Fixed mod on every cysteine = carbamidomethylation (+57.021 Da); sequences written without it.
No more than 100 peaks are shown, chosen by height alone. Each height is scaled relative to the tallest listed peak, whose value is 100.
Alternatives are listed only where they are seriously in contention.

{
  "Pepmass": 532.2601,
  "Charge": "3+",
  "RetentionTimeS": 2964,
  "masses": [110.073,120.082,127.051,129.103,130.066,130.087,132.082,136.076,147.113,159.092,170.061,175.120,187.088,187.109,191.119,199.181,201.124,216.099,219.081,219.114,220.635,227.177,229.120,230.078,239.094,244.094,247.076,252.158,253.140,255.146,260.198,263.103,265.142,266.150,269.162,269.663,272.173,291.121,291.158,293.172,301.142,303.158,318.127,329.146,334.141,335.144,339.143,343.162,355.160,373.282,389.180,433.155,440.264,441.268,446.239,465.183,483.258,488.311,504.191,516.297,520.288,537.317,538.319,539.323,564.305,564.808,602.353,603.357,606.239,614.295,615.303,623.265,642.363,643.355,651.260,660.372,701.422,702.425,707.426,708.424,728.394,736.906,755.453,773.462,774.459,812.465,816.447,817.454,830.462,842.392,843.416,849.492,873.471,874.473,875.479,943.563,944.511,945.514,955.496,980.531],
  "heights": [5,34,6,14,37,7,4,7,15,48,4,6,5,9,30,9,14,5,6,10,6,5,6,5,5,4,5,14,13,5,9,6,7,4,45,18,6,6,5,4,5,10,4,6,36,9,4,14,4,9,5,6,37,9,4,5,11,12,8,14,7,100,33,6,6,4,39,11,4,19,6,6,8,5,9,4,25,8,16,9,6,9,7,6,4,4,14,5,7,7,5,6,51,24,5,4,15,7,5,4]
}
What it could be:
* AFDMWAGDVNDLLK	0.99
Modified residues: none | Elemental formula: C72H107N17O22S | Theoretical neutral mass: 1593.7497 Da | Precursor error: +5.5 ppm | Protein match: Protein FAM3A (FAM3A, P98173) | Protein's organism: Homo sapiens | Neutral mass: 1593.758 Da | Order not shown by the fragments: A1-F2
Assigned peaks: 120.082 = F immonium, 129.103 = y1-H2O, 130.087 = y1-NH3, 147.113 = y1, 159.092 = W immonium, 191.119 = a2, 219.114 = b2, 244.094 = int. AGD, 260.198 = y2, 329.146 = int. DVN, 334.141 = b3, 335.144 = b3 isotope, 343.162 = int. NDL, 373.282 = y3, 433.155 = int. DMW, 465.183 = b4, 488.311 = y4, 504.191 = int. DMWA, 602.353 = y5, 603.357 = y5 isotope, 623.265 = a5, 651.260 = b5, 701.422 = y6, 702.425 = y6 isotope, 816.447 = y7, 817.454 = y7 isotope, 873.471 = y8, 874.473 = y8 isotope, 875.479 = y8 2nd isotope, 944.511 = y9, 945.514 = y9 isotope

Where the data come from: The sample was sourced from Homo sapiens. The protease here was trypsin. Fragmentation technique: HCD.